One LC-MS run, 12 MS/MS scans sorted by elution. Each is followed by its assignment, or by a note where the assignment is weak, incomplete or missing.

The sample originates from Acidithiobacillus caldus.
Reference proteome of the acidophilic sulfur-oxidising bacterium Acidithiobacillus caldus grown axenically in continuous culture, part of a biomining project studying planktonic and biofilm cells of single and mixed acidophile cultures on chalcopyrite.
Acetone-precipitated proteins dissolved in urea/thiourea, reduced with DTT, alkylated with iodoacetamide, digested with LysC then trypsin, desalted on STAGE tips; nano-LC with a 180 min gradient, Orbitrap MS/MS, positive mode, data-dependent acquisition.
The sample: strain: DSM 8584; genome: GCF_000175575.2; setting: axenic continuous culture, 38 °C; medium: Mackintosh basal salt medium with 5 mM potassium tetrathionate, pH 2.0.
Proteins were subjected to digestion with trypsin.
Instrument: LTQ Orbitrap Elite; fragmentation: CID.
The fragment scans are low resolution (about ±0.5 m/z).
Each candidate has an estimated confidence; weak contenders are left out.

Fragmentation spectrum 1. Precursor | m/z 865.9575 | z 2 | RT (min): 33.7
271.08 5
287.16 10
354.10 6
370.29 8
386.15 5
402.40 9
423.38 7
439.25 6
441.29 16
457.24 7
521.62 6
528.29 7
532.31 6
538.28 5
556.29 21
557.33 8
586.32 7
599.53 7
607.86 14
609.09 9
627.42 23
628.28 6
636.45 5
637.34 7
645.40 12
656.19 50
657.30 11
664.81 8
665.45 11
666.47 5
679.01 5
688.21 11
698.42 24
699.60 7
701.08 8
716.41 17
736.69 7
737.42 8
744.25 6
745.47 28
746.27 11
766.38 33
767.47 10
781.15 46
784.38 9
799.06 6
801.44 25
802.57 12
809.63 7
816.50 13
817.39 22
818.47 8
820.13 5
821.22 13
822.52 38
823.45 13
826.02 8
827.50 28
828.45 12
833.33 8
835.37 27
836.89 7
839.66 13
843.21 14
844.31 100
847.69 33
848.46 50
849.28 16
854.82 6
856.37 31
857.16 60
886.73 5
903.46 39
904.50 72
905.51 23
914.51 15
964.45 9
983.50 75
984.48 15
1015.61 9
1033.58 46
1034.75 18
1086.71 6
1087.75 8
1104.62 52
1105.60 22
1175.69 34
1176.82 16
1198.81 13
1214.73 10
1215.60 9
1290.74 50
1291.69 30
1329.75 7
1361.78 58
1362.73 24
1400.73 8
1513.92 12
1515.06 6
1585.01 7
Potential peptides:
  VAAKADAAQ(+0.98)STANEALAK: 0.99
Formula: C72H123N21O28
Calculated mass: 1729.8846 Da
Bond coverage: 15 of 17
Precursor neutral mass: 1729.900 Da
Fragment matches: b4 at 370.29, y4 at 402.40, b5-H2O at 423.38, b5 at 441.29, a6 at 528.29, b6-H2O at 538.28, b6 at 556.29, b6 isotope at 557.33, a7 at 599.53, b7 at 627.42, b7 isotope at 628.28, y6 at 645.40, b14++ at 665.45, b8 at 698.42, b8 isotope at 699.60, b15++ at 701.08, y7 at 716.41, y15++ at 745.47, y16++ at 781.15, b9-H2O at 809.63, y17++ at 816.50, y8 at 817.39, y8 isotope at 818.47, b9 at 827.50, b9 isotope at 828.45, p-H2O++ at 857.16, y9 at 904.50, y9 isotope at 905.51, b10 at 914.51, b11 at 1015.61, y10 at 1033.58, y10 isotope at 1034.75, y11 at 1104.62, y11 isotope at 1105.60, y12 at 1175.69, y12 isotope at 1176.82, y13 at 1290.74, y13 isotope at 1291.69, b14 at 1329.75, y14 at 1361.78, y14 isotope at 1362.73, b15 at 1400.73, b16 at 1513.92, b16 isotope at 1515.06

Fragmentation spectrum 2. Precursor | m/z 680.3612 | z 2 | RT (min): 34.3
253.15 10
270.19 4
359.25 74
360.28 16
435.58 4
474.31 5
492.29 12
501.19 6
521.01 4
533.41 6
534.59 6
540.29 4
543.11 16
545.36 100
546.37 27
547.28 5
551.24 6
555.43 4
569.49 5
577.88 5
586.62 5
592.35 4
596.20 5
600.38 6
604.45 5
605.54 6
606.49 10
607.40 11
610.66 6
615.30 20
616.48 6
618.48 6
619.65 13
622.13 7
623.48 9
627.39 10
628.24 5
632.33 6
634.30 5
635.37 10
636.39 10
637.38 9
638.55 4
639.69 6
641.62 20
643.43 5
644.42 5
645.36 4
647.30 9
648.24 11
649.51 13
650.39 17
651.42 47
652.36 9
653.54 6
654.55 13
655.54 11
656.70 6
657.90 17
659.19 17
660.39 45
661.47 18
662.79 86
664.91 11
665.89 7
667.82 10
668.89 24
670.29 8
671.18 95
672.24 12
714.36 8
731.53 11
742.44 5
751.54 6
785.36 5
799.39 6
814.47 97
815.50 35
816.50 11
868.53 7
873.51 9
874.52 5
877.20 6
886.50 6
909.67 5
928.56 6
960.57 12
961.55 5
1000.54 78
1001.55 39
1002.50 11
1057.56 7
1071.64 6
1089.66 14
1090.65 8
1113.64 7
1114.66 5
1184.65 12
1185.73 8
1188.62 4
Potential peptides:
  LRESGGVDADLAR as its M+1 isotope: 0.99
Formula: C55H95N19O21
Calculated mass: 1357.6950 Da
Bond coverage: 12 of 12
Precursor neutral mass: 1358.708 Da (M+1 peak)
Fragment matches: b2-NH3 at 253.15, b2 at 270.19, y3 at 359.25, y3 isotope at 360.28, y4 at 474.31, y5 at 545.36, y5 isotope at 546.37, b6 at 600.38, y12++ at 623.48, y6-NH3 at 643.43, y6 at 660.39, y6 isotope at 661.47, p-H2O++ at 671.18, y7-NH3 at 742.44, b8 at 814.47, b8 isotope at 815.50, y8 at 816.50, b9-NH3 at 868.53, y9 at 873.51, y9 isotope at 874.52, y10 at 960.57, y10 isotope at 961.55, b10 at 1000.54, b10 isotope at 1001.55, y11-H2O at 1071.64, y11 at 1089.66, y11 isotope at 1090.65, b11 at 1113.64, b11 isotope at 1114.66, b12 at 1184.65, b12 isotope at 1185.73

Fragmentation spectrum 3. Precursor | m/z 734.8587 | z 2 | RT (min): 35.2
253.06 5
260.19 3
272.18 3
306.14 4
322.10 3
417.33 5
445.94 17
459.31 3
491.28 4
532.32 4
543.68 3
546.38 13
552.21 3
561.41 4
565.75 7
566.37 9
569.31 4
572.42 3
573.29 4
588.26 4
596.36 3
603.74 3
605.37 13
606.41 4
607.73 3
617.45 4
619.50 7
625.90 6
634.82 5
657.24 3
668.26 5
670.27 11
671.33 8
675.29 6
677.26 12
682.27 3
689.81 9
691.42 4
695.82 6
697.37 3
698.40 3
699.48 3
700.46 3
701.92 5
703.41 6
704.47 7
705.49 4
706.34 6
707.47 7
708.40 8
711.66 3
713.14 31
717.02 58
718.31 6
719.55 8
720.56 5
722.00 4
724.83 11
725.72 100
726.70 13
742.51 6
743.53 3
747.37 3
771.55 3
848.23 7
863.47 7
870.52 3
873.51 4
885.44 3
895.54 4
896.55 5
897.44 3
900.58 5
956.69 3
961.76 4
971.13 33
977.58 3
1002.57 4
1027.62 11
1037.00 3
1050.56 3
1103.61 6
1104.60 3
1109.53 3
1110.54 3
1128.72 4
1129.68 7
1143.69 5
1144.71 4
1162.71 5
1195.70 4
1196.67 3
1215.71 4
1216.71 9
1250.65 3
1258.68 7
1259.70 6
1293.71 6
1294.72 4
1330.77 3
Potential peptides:
  HADGSEQPLDLER as its M+2 isotope: 0.65
  SLFTERENGQMR as its M+1 isotope: 0.05
  anything else: 0.30
Precursor neutral mass: 1467.703 Da (M+2 peak)
Fragment matches under the best match: b3-H2O at 306.14, y3 at 417.33, y4 at 532.32, b7-NH3 at 708.40, p-H2O++ at 724.83, p-NH3++ at 725.72, y6 at 742.51, y6 isotope at 743.53, y7 at 870.52, b10 at 1050.56, y10 at 1143.69, y10 isotope at 1144.71, y11 at 1258.68, y11 isotope at 1259.70

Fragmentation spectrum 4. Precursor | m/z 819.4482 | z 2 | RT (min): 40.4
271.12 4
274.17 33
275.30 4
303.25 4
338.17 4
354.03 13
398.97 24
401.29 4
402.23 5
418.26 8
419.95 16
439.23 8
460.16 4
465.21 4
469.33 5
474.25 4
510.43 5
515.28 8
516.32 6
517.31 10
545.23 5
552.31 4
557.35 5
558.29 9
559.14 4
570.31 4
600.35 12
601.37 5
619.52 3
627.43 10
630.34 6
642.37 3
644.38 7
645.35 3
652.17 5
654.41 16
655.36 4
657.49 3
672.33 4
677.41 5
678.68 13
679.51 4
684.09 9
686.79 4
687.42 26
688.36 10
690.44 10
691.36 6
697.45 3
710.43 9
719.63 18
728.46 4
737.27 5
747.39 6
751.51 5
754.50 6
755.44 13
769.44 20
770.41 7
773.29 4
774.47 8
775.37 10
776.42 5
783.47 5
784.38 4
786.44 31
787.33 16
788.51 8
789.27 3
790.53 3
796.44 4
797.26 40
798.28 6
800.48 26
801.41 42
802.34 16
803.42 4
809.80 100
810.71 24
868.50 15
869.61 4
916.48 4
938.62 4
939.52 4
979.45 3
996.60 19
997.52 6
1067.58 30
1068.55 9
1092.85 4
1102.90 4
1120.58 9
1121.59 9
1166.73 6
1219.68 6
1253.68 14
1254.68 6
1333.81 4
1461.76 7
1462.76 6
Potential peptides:
  AQALSVAQVDHVGSVR as its M+1 isotope: 0.99
Formula: C69H117N23O23
Calculated mass: 1635.8693 Da
Bond coverage: 11 of 15
Precursor neutral mass: 1636.882 Da (M+1 peak)
Fragment matches: b3 at 271.12, y2 at 274.17, y4-NH3 at 401.29, y4 at 418.26, y5 at 517.31, b6-H2O at 552.31, b6 at 570.31, y12++ at 627.43, y6 at 654.41, y6 isotope at 655.36, y13++ at 684.09, y14-H2O++ at 710.43, y14++ at 719.63, y7 or b8 at 769.44, y15++ at 783.47, p-H2O++ at 809.80, y8 or b9 at 868.50, y9 at 996.60, y9 isotope at 997.52, y10 at 1067.58, y10 isotope at 1068.55, b11 at 1120.58, b11 isotope at 1121.59, y11 at 1166.73, b12 at 1219.68, y12 at 1253.68, y12 isotope at 1254.68

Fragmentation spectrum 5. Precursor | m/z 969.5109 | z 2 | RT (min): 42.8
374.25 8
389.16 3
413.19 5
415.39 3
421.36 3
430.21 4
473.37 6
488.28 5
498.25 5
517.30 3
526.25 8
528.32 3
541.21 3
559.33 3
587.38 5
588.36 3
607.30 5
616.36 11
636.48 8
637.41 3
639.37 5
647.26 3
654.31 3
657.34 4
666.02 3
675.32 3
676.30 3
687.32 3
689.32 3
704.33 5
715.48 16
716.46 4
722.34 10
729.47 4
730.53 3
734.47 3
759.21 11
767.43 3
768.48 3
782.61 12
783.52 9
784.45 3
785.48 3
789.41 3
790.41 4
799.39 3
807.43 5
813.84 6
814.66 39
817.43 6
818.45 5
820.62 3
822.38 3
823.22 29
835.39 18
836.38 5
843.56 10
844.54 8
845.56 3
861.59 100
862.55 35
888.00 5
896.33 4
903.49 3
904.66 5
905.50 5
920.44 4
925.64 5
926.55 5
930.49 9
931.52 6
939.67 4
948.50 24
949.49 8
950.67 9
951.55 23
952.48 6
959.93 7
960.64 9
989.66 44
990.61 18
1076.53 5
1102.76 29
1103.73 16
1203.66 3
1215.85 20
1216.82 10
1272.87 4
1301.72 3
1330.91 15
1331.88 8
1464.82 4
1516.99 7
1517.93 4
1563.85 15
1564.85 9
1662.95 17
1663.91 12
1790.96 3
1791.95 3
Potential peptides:
  YEQGEDIIKPQYVVQK as its M+1 isotope: 0.99
Formula: C88H137N21O28
Calculated mass: 1935.9942 Da
Bond coverage: 12 of 15
Precursor neutral mass: 1937.007 Da (M+1 peak)
Fragment matches: y3 at 374.25, b3 at 421.36, y4 at 473.37, b5 at 607.30, y5 at 636.48, y5 isotope at 637.41, y11++ at 666.02, b6-H2O at 704.33, b6 at 722.34, y13++ at 759.21, b13++ at 782.61, a7 at 807.43, b7-H2O at 817.43, y14++ at 823.22, b7 at 835.39, b7 isotope at 836.38, y7-H2O at 843.56, y7 at 861.59, y7 isotope at 862.55, b8-H2O at 930.49, b8 at 948.50, b8 isotope at 949.49, y8 at 989.66, y8 isotope at 990.61, b9 at 1076.53, y9 at 1102.76, y9 isotope at 1103.73, y10 at 1215.85, y10 isotope at 1216.82, b11 at 1301.72, y11 at 1330.91, y11 isotope at 1331.88, b12 at 1464.82, y13 at 1516.99, y13 isotope at 1517.93, b13 at 1563.85, b13 isotope at 1564.85, b14 at 1662.95, b14 isotope at 1663.91, b15 at 1790.96, b15 isotope at 1791.95

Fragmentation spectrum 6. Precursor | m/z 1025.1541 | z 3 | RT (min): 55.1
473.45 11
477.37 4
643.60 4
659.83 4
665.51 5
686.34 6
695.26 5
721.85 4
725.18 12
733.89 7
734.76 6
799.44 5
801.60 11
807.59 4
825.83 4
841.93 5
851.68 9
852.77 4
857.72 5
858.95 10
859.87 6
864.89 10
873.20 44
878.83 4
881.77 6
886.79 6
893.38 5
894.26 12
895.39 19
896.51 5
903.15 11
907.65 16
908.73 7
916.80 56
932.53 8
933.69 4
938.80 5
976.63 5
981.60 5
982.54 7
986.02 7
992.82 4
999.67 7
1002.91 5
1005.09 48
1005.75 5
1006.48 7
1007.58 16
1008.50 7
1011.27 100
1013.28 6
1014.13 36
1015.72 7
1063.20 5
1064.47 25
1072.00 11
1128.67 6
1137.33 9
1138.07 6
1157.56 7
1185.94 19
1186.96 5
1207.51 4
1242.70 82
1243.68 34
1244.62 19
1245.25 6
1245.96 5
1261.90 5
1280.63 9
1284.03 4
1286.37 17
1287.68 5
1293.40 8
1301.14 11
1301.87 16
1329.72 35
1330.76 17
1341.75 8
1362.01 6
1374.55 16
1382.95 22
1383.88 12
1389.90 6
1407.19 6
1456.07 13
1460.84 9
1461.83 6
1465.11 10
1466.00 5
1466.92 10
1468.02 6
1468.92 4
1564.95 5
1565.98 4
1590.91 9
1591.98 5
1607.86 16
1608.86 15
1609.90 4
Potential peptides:
  (+43.01)-SMNQSLGADRSAGAAFHSPNVMGTGIYYK: 0.60
  anything else: 0.40
Precursor neutral mass: 3072.440 Da
Fragment matches: y3 at 473.45, y7 at 801.60, y14++ at 807.59, b17++ at 873.20, b18++ at 916.80, y8 at 932.53, y8 isotope at 933.69, y19++ at 986.02, y20++ at 1064.47, b22++ at 1137.33, y23++ at 1185.94, y11 at 1242.70, y11 isotope at 1243.68, b26++ at 1301.14, y12 at 1329.72, y12 isotope at 1330.76, b27++ at 1382.95, b15 at 1460.84, b15 isotope at 1461.83, y13 at 1466.92, y13 isotope at 1468.02, b16 at 1607.86, b16 isotope at 1608.86

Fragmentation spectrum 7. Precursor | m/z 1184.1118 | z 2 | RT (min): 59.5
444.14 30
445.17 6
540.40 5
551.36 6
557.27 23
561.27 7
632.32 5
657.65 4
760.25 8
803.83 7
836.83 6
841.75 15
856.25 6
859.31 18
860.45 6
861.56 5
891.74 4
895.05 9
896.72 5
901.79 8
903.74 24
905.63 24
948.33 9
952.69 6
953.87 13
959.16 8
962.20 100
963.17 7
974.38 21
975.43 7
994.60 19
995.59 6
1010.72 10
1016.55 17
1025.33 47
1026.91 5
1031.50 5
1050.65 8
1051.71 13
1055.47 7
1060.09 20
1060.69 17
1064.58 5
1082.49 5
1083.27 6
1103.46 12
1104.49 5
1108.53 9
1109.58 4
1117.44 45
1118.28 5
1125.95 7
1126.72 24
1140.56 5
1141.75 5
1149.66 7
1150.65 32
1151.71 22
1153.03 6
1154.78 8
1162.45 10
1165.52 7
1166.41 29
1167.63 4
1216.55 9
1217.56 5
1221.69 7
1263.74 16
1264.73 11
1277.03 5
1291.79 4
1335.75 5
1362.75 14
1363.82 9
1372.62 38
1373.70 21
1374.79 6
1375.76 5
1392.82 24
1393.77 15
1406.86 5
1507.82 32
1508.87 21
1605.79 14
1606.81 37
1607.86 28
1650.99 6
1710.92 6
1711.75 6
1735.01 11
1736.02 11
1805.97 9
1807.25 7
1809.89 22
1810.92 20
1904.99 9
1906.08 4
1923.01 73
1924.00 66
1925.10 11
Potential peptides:
  AMDGADAKVDELRPQLVLPVND as its M+1 isotope: 0.99
Formula: C101H168N28O35S
Calculated mass: 2365.1948 Da
Bond coverage: 16 of 21
Precursor neutral mass: 2366.209 Da (M+1 peak)
Fragment matches: y4 at 444.14, y4 isotope at 445.17, y5 at 557.27, b6 at 561.27, b8 at 760.25, y14++ at 803.83, b9 at 859.31, b9 isotope at 860.45, y16++ at 903.74, b17++ at 905.63, b18++ at 962.20, b10 at 974.38, b10 isotope at 975.43, y9 at 994.60, y9 isotope at 995.59, b19++ at 1010.72, y19++ at 1025.33, b20++ at 1060.09, y20++ at 1082.49, b11 at 1103.46, b11 isotope at 1104.49, b21++ at 1117.44, y10 at 1150.65, y10 isotope at 1151.71, b12 at 1216.55, b12 isotope at 1217.56, y11 at 1263.74, y11 isotope at 1264.73, b13 at 1372.62, b13 isotope at 1373.70, y12 at 1392.82, y12 isotope at 1393.77, y13 at 1507.82, y13 isotope at 1508.87, y14 at 1606.81, y14 isotope at 1607.86, b16 at 1710.92, b16 isotope at 1711.75, y15 at 1735.01, y15 isotope at 1736.02, y16 at 1805.97, b17 at 1809.89, b17 isotope at 1810.92, b18-H2O at 1904.99, b18 at 1923.01, b18 isotope at 1924.00

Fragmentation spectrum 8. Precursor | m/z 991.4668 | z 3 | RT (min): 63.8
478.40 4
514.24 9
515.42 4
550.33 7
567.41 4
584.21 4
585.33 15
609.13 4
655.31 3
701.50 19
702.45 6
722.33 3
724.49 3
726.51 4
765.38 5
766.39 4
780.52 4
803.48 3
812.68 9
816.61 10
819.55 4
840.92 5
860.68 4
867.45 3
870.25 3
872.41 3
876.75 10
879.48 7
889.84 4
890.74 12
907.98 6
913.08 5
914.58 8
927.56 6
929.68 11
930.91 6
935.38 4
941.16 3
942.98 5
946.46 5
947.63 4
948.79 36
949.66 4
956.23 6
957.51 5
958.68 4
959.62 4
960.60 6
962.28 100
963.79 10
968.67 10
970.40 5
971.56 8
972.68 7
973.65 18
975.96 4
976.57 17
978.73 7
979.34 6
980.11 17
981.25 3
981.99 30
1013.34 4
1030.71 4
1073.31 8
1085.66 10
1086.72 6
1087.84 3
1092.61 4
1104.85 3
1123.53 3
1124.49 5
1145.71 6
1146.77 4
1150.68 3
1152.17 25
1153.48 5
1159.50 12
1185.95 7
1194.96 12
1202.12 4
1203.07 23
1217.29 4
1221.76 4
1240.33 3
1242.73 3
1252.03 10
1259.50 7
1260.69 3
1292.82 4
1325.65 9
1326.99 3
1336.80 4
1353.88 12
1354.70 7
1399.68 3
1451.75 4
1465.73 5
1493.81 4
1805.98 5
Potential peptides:
  AGHGFNAATGEYGDMFEMGVIDPTKVTR as its M+1 isotope: 0.95
Formula: C129H195N35O42S2
Calculated mass: 2970.3640 Da
Bond coverage: 13 of 27
Precursor neutral mass: 2971.379 Da (M+1 peak)
Fragment matches: b6 at 584.21, b7 at 655.31, y6 at 701.50, y6 isotope at 702.45, b8 at 726.51, y14++ at 812.68, y7 at 816.61, b10-NH3 at 867.45, y8 at 929.68, y26+++ at 948.79, y17++ at 980.11, y19++ at 1073.31, y10 at 1085.66, y10 isotope at 1086.72, y21++ or b12-NH3 at 1159.50, y22++ at 1194.96, y23++ at 1252.03, y25++ at 1353.88

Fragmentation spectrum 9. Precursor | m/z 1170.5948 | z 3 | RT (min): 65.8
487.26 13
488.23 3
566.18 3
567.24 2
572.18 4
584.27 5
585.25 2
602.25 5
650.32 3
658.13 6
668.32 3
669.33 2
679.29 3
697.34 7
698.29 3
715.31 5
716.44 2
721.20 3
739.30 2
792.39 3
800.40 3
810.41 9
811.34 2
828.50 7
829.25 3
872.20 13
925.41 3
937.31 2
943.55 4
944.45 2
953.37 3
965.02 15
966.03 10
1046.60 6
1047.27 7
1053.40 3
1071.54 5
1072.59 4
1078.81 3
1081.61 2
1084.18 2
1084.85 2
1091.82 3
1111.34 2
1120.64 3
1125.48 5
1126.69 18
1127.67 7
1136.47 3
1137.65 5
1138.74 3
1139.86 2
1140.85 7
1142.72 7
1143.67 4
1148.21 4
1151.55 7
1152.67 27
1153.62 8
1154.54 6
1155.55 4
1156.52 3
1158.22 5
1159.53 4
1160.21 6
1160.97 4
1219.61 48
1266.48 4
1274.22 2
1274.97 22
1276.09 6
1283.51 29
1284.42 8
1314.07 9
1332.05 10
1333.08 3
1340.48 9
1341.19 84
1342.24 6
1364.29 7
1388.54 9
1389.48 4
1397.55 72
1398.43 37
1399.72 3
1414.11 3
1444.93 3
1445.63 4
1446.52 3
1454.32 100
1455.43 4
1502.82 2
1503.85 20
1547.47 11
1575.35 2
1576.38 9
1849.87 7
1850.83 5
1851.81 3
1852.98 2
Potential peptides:
  AGETGSVILDQTPFYGESGGQ(+0.98)VGDRGLLTDAAGLR as its M+1 isotope: 0.90
Formula: C150H238N42O55
Calculated mass: 3507.7118 Da
Bond coverage: 10 of 34
Precursor neutral mass: 3508.763 Da (M+1 peak)
Fragment matches: y5 at 487.26, y5 isotope at 488.23, b8-H2O at 697.34, b8-H2O isotope at 698.29, b8 at 715.31, b8 isotope at 716.44, b9-H2O at 810.41, b9-H2O isotope at 811.34, b9 at 828.50, y18++ at 872.20, b10 at 943.55, b10 isotope at 944.45, b11 at 1071.54, b11 isotope at 1072.59, y22++ at 1120.64, b23++ at 1126.69, y11 at 1142.72, y11 isotope at 1143.67, y24++ at 1219.61, y25-H2O++ or y25-NH3++ at 1274.97, y25++ at 1283.51, y26-H2O++ at 1332.05, y26++ at 1341.19, y27-H2O++ or a14 at 1388.54, y27++ at 1397.55, b14-NH3 at 1399.72, y28++ or b29++ at 1454.32, y29++ at 1503.85, y30++ or b31++ at 1547.47

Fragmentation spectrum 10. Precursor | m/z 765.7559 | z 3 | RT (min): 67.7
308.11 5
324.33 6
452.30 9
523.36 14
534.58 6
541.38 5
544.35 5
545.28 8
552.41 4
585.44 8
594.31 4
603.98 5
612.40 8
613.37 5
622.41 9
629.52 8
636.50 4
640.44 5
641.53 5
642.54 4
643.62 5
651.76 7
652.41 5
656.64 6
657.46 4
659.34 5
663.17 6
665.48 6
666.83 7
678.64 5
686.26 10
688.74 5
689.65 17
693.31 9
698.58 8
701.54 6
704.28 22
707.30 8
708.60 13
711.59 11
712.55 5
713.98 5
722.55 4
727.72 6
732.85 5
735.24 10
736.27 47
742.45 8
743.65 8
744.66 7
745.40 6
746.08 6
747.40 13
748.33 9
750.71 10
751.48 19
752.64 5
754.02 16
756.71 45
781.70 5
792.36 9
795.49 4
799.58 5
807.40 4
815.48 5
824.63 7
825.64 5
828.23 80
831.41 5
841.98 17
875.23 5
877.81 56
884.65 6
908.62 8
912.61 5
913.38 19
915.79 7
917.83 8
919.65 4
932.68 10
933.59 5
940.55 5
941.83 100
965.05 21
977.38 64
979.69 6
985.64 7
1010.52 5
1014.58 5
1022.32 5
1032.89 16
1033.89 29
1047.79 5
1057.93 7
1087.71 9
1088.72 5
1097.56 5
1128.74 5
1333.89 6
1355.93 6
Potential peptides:
  EVLAGAVPAEVIGRLEQ(+0.98)GAASTR: 0.65
  EVLAGAVPAEVIGRLEQGAASTR as its M+1 isotope: 0.25
Precursor neutral mass: 2294.246 Da
Fragment matches under the best match: b5-H2O at 452.30, b6-H2O at 523.36, b6 at 541.38, a7 at 612.40, b7 at 640.44, y16++ at 828.23, y17++ at 877.81, y18++ at 913.38, y19++ at 941.83, y20++ at 977.38, b21++ at 1010.52, y21++ at 1033.89

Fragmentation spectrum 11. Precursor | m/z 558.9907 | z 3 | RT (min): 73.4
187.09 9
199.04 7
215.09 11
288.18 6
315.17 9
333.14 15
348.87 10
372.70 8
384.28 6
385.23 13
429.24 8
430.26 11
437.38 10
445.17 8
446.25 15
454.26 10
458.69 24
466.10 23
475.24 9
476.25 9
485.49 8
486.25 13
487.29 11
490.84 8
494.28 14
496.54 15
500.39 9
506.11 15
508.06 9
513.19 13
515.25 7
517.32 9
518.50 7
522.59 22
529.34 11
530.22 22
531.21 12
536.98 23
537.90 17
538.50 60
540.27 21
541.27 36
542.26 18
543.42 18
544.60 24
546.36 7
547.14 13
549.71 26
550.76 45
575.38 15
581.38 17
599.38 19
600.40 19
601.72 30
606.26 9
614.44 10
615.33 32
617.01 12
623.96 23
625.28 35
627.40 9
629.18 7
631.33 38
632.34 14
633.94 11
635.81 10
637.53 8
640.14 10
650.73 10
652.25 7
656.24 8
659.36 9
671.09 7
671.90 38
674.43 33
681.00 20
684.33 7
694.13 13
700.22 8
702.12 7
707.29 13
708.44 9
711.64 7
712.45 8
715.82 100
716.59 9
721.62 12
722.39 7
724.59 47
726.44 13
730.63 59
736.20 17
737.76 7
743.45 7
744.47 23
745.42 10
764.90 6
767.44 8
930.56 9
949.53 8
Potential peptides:
  TLVATLPAYLNALEGK as its M+1 isotope: 0.99
Formula: C77H128N18O23
Calculated mass: 1672.9400 Da
Bond coverage: 12 of 15
Precursor neutral mass: 1673.950 Da (M+1 peak)
Fragment matches: a2 or y2-NH3 at 187.09, b2 at 215.09, y3-H2O at 315.17, y3 at 333.14, y7++ at 372.70, b8++ at 384.28, b4 at 385.23, y4 at 446.25, y8++ at 454.26, b9++ at 466.10, b5 at 486.25, y5 at 517.32, b10++ at 522.59, y10++ at 538.50, b6-H2O at 581.38, b6 at 599.38, b12++ at 615.33, y6 at 631.33, y6 isotope at 632.34, y13++ at 681.00, y14++ at 730.63, b14++ at 736.20, y7 at 744.47, y7 isotope at 745.42, b8 at 767.44, b9 at 930.56

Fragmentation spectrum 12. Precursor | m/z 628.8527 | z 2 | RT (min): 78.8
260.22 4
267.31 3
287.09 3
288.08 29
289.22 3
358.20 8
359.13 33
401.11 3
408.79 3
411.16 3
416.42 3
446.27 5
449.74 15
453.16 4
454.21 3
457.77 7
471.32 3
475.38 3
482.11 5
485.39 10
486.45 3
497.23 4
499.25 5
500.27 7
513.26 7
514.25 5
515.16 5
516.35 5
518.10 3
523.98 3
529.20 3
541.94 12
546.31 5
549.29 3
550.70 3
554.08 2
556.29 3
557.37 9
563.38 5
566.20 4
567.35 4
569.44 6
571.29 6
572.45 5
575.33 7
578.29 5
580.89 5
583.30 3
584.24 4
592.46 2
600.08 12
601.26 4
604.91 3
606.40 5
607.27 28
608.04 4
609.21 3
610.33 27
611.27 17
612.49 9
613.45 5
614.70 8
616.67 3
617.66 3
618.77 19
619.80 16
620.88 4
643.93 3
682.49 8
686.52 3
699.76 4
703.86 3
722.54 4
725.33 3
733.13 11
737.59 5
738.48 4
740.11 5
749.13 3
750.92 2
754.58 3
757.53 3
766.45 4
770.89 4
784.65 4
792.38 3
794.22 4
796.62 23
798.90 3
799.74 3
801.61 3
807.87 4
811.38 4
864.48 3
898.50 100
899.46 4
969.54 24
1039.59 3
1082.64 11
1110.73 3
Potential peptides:
  (+43.01)-MIAPILEEVAK: 0.90
Formula: C56H97N13O17S
Calculated mass: 1255.6846 Da
Bond coverage: 6 of 10
Precursor neutral mass: 1255.691 Da
Fragment matches: a2 at 260.22, b2 at 288.08, b3 at 359.13, y4 at 446.27, y8++ at 449.74, y9++ at 485.39, y10++ at 541.94, y5-H2O at 557.37, y5 at 575.33, b7 at 811.38, y8 at 898.50, y8 isotope at 899.46, y9 at 969.54, b9 at 1039.59, y10 at 1082.64